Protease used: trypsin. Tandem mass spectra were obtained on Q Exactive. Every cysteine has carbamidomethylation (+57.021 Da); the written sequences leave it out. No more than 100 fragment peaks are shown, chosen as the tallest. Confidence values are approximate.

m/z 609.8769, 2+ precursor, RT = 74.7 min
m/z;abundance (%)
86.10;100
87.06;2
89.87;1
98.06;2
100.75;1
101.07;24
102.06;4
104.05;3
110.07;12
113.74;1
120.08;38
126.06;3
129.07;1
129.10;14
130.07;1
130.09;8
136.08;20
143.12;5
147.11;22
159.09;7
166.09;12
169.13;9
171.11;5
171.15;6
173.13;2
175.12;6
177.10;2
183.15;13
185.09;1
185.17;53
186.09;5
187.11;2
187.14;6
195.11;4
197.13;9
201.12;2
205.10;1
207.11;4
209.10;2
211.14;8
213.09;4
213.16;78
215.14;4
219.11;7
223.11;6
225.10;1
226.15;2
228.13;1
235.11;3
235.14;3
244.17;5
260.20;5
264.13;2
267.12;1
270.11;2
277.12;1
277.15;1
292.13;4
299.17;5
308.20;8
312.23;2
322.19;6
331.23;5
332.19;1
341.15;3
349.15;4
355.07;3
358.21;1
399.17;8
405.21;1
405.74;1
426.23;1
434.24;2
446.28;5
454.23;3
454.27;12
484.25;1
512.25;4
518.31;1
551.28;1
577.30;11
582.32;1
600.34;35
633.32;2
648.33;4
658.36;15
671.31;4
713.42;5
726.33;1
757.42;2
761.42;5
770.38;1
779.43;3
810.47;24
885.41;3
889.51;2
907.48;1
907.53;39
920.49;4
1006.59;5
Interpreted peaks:
147.11 y1 +K
260.20 y2 +L
331.23 y3 +A
600.34 y6 +PGD
713.42 y7 +L
810.47 y8 +P
405.74 y8²⁺
907.53 y9 +P
454.27 y9²⁺
1006.59 y10 +V
213.16 b2 +IV
312.23 b3 +V
129.10 y1-H2O
130.09 y1-NH3
582.32 y6-H2O
889.51 y9-H2O
185.17 a2
169.13 VP-CO internal
183.15 PL-CO internal
195.11 PP internal
197.13 VP internal
211.14 PL internal
270.11 PGD internal
308.20 PPL internal
341.15 PGDA internal
454.23 PGDAL internal
551.28 PLPGDA internal
577.30 PPLPGD internal
86.10 imm. L/I
Candidates, best first:
1) IVVPPLPGDALK, probability 99%
Modifications: none | Monoisotopic mass: 1217.7384 Da | Mass error: +0.7 ppm | Share of listed intensity explained: 60% | Cleavages seen: 8 of 11 | Observed mass: 1217.739 Da | Order not fixed by the main ion series: I1-V2, P7-D9
Likely co-fragmented peptide: IGQYVPDWIK [z=2] - b2 171.11, b3 299.17, y3 446.28, b6 658.36, y6 757.42, y7 920.49